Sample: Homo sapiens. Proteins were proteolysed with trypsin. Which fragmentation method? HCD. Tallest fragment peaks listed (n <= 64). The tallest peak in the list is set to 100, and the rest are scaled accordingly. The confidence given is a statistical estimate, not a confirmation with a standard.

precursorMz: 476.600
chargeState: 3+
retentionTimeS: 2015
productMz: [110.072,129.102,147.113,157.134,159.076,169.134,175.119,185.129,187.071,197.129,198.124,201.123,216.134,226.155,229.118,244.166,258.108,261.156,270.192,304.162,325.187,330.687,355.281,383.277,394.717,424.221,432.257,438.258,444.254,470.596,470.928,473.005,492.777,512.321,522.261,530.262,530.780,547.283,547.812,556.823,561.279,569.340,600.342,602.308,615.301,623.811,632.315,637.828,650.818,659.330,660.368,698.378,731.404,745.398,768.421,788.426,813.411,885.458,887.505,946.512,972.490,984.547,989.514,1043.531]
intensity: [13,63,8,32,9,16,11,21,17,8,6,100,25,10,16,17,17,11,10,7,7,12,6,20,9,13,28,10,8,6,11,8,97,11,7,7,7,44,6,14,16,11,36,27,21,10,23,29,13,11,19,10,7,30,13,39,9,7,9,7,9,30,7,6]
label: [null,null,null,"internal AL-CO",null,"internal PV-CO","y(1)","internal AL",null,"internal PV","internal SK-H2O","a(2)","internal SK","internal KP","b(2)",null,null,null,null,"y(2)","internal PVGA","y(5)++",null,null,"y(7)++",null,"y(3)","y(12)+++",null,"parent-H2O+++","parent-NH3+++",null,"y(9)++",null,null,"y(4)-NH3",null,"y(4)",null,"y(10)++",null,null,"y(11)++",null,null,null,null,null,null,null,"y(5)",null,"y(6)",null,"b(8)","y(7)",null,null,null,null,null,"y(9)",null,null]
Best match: DLSKPVGALN(+0.98)KER
Conf.: very strong, 99%
Competing matches: none
PTMs: deamidation on N10 | Molecular formula: C61H106N18O21 | Calculated mass: 1426.7780 Da | Intensity explained: 56% | Bond coverage: 11 of 12 | Organism: Homo sapiens | Neutral mass: 1426.778 Da | Order not shown by the fragments: P5-V6